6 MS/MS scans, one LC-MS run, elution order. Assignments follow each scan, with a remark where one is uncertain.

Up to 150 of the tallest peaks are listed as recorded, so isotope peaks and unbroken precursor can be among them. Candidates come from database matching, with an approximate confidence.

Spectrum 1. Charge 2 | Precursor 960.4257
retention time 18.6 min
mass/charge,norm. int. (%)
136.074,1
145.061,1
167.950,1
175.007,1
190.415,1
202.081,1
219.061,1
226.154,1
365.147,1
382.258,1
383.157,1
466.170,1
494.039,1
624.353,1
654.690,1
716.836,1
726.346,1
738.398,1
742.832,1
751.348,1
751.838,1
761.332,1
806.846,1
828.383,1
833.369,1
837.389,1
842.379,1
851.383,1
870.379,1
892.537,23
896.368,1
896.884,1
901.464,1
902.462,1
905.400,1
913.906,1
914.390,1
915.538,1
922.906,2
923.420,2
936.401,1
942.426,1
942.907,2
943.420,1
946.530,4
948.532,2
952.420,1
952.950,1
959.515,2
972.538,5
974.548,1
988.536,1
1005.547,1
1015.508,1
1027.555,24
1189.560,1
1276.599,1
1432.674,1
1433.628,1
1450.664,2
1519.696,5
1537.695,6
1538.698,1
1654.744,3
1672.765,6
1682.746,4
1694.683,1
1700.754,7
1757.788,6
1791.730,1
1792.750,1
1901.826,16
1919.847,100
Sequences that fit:
#1 KPRNQGGYGGSSSSSSYGSG | 0.90
Modifications: none
Precursor error: -1.9 ppm
Matched intensity: 61%
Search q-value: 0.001
Observed mass: 1918.837 Da
Fragment matches:
383.157	y4
1694.683	y18
1791.730	y19 +P
896.368	y19++
226.154	b2 +KP
382.258	b3 +R
624.353	b5 +NQ
738.398	b7 +GG
901.464	b8 +Y
1015.508	b10 +GG
1189.560	b12 +SS
1276.599	b13 +S
1450.664	b15 +SS
1537.695	b16 +S
1700.754	b17 +Y
1757.788	b18 +G
922.906	b19++ +S
145.061	y2-H2O
202.081	y3-H2O
365.147	y4-H2O
1432.674	b15-H2O
1433.628	b15-NH3
716.836	b15-H2O++
1519.696	b16-H2O
1682.746	b17-H2O
842.379	b17-NH3++
870.379	b18-H2O++
913.906	b19-H2O++
914.390	b19-NH3++
1672.765	a17
1919.847	prec
136.074	imm. Y
902.462	b8 M+1
1538.698	b16 M+1

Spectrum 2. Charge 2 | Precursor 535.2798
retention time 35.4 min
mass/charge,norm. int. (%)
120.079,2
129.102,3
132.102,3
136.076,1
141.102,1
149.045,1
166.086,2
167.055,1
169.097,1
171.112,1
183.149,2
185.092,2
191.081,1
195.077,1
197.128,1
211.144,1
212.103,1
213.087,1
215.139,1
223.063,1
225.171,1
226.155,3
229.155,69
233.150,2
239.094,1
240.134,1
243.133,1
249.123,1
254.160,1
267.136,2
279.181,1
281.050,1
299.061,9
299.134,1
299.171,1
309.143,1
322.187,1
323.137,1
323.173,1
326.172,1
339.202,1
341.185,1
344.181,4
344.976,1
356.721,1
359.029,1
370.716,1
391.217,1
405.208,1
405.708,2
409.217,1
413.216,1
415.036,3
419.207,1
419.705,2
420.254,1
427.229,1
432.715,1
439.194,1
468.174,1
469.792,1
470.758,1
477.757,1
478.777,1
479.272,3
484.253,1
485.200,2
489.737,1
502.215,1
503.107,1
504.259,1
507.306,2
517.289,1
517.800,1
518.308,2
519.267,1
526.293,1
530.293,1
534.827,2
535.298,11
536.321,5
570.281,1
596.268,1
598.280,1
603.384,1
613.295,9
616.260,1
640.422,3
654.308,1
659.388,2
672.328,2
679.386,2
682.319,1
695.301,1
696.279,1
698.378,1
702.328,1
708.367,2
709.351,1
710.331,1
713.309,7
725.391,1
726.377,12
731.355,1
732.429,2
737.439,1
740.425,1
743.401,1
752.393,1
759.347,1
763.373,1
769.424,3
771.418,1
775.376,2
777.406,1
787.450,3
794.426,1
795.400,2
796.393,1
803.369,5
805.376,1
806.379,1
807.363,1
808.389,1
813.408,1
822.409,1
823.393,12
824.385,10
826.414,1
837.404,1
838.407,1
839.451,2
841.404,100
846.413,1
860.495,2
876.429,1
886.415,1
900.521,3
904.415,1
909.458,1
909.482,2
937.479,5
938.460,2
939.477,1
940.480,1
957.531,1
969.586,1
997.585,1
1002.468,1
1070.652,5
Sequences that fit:
#1 KPNSGELDPL | 0.99
Modifications: none
Precursor error: -0.1 ppm
Matched intensity: 59%
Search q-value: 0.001
Observed mass: 1068.545 Da
Fragment matches:
132.102	y1 +L
229.155	y2 +P
344.181	y3 +D
226.155	b2 +KP
427.229	b4 +NS
484.253	b5 +G
613.295	b6 +E
726.377	b7 +L
841.404	b8 +D
938.460	b9 +P
211.144	y2-H2O
326.172	y3-H2O
322.187	b3-H2O
323.173	b3-NH3
409.217	b4-H2O
596.268	b6-NH3
708.367	b7-H2O
709.351	b7-NH3
823.393	b8-H2O
824.385	b8-NH3
698.378	a7
813.408	a8
185.092	internal-DP-CO
212.103	internal-PN
213.087	internal-DP
215.139	internal-EL-CO
243.133	internal-EL
299.134	internal-PNS
485.200	internal-PNSGE
598.280	internal-PNSGEL

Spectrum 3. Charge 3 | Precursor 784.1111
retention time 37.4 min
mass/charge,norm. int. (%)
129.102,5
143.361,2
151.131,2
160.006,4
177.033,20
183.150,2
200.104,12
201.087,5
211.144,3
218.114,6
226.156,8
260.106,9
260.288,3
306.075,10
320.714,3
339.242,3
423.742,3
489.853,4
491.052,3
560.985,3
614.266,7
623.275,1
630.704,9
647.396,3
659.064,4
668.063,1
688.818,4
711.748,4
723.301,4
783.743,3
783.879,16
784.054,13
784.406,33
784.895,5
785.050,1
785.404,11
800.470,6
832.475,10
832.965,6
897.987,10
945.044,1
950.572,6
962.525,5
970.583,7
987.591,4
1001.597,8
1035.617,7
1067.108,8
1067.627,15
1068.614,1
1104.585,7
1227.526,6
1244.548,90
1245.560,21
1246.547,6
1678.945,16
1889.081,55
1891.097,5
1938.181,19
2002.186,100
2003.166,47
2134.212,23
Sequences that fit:
#1 LPKPPKPVSKMRM[Oxidation]ATPLLMQA | 0.45
#2 LPKPPKPVSKM[Oxidation]RMATPLLMQA | 0.45
Observed mass: 2349.311 Da
Fragment matches (best match):
218.114	y2 +QA
211.144	b2 +LP
339.242	b3 +K
1678.945	b15
1889.081	b17 +PL
945.044	b17++
2002.186	b18 +L
1001.597	b18++
1067.108	b19++ +M
200.104	y2-H2O
201.087	y2-NH3
1938.181	b18-CH4SO
183.150	a2

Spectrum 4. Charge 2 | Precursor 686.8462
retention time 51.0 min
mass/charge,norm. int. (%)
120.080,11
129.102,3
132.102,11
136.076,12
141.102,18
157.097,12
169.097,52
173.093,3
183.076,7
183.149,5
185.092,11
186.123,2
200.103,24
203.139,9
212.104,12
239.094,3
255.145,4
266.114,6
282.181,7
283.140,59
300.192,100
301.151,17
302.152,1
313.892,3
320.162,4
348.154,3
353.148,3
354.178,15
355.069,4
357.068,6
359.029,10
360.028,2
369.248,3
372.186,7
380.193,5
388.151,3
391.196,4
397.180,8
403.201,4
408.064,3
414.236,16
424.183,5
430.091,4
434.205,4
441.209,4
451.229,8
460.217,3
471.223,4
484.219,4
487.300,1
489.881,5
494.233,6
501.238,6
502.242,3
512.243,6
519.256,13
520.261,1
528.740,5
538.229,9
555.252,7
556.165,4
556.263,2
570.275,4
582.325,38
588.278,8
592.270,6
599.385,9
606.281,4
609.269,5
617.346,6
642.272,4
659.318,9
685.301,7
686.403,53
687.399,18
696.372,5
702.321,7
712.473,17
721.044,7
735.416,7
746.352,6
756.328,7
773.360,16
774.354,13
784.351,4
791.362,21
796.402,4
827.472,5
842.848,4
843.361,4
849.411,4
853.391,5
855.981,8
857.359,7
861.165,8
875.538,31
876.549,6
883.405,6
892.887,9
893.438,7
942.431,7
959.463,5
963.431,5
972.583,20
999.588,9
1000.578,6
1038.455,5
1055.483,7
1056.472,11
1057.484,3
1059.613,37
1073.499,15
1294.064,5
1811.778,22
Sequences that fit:
#1 AQTAFSANPANPAI | 0.99
Modifications: none
Precursor error: -0.3 ppm
Matched intensity: 49%
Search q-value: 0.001
Observed mass: 1371.678 Da
Fragment matches:
132.102	y1 +I
203.139	y2 +A
300.192	y3 +P
414.236	y4 +N
582.325	y6 +PA
696.372	y7 +N
200.103	b2 +AQ
301.151	b3 +T
372.186	b4 +A
519.256	b5 +F
791.362	b8 +SAN
959.463	b10 +PA
1073.499	b11 +N
282.181	y3-H2O
183.076	b2-NH3
283.140	b3-H2O
354.178	b4-H2O
588.278	b6-H2O
659.318	b7-H2O
773.360	b8-H2O
942.431	b10-NH3
1055.483	b11-H2O
1056.472	b11-NH3
141.102	internal-PA-CO
169.097	internal-PA
173.093	internal-TA
212.104	internal-NP
302.152	internal-TAF-H2O
320.162	internal-TAF
380.193	internal-PANP
397.180	internal-NPAN
451.229	internal-PANPA
120.080	imm. F
520.261	b5 M+1
1057.484	b11-NH3 M+1

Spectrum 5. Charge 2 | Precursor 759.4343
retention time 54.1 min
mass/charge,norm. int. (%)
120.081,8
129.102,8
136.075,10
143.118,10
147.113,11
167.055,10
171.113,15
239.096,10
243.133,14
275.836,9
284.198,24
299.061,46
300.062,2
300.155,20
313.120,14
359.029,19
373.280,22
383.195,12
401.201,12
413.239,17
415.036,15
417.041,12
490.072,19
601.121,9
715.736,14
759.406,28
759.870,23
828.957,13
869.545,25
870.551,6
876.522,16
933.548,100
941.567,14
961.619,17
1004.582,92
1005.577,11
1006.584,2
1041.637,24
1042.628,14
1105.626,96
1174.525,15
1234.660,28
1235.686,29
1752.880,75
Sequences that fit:
#1 LGIETAGGVM[Oxidation]TVLIK | 0.99
Modifications: oxidation on M10
Precursor error: +0.4 ppm
Matched intensity: 56%
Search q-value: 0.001
Observed mass: 1516.854 Da
Fragment matches:
147.113	y1 +K
373.280	y3 +LI
876.522	y8
933.548	y9 +G
1004.582	y10 +A
1105.626	y11 +T
1234.660	y12 +E
171.113	b2 +LG
284.198	b3 +I
413.239	b4 +E
129.102	y1-H2O
869.545	y9-CH4SO
1041.637	y11-CH4SO
143.118	a2
243.133	internal-IE
300.155	internal-GIE
401.201	internal-GIET
870.551	y9-CH4SO M+1
1005.577	y10 M+1
1006.584	y10 M+2

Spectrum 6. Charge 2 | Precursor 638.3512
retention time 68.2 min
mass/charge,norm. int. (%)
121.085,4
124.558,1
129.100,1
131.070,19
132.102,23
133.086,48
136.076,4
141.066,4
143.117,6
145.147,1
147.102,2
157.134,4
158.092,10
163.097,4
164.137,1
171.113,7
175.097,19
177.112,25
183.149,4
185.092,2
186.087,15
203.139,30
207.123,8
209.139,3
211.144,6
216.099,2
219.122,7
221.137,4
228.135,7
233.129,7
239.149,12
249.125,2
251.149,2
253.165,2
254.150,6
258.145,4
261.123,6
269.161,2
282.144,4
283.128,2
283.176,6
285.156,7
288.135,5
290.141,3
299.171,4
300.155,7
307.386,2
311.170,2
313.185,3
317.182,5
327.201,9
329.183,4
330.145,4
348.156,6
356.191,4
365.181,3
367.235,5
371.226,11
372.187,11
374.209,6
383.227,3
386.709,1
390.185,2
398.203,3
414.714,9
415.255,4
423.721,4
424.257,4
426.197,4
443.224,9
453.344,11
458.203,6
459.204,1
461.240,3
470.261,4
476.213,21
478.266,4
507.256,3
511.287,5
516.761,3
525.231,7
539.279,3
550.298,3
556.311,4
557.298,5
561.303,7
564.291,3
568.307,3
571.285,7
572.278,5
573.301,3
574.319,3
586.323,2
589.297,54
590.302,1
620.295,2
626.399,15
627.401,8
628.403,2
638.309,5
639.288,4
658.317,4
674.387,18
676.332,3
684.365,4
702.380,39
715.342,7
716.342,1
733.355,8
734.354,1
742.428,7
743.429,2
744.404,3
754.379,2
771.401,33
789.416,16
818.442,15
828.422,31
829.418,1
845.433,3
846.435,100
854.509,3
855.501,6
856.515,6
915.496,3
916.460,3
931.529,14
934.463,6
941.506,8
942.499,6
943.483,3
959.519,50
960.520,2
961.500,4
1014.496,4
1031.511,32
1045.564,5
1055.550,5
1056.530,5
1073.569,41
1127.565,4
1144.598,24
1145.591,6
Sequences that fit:
#1 LPYSQISGLNAL | 0.95
Modifications: none
Precursor error: +0.6 ppm
Matched intensity: 61%
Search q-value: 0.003
Observed mass: 1274.688 Da
Fragment matches:
132.102	y1 +L
203.139	y2 +A
317.182	y3 +N
574.319	y6 +SGL
211.144	b2 +LP
374.209	b3 +Y
461.240	b4 +S
589.297	b5 +Q
702.380	b6 +I
789.416	b7 +S
846.435	b8 +G
959.519	b9 +L
1073.569	b10 +N
1144.598	b11 +A
299.171	y3-H2O
300.155	y3-NH3
470.261	y5-NH3
556.311	y6-H2O
557.298	y6-NH3
443.224	b4-H2O
571.285	b5-H2O
684.365	b6-H2O
771.401	b7-H2O
828.422	b8-H2O
941.506	b9-H2O
1055.550	b10-H2O
1056.530	b10-NH3
1127.565	b11-NH3
183.149	a2
561.303	a5
674.387	a6
818.442	a8
931.529	a9
1045.564	a10
143.117	internal-GL-CO
158.092	internal-NA-CO
171.113	internal-GL
186.087	internal-NA
216.099	internal-SQ
228.135	internal-LN
233.129	internal-PY-CO
258.145	internal-ISG
261.123	internal-PY
285.156	internal-GLN
311.170	internal-SQI-H2O
329.183	internal-SQI
330.145	internal-PYS-H2O
348.156	internal-PYS
356.191	internal-GLNA
371.226	internal-ISGL
372.187	internal-SGLN
476.213	internal-PYSQ
676.332	internal-PYSQIS
136.076	imm. Y
590.302	b5 M+1
829.418	b8-H2O M+1
960.520	b9 M+1
1145.591	b11 M+1

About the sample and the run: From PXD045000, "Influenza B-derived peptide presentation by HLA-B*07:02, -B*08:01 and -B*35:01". The material is from Homo sapiens. Recorded for this sample: strain: C1R.B*07:02; material: B-lymphoblastoid cells; genotype: transfected with HLA-B*07:02; treatment: uninfected; extract: HLA class I peptides immunopurified with W6/32 antibody; fraction: pool 5. Digestion protocol: none (no protease). Mass spectrometer: Q Exactive.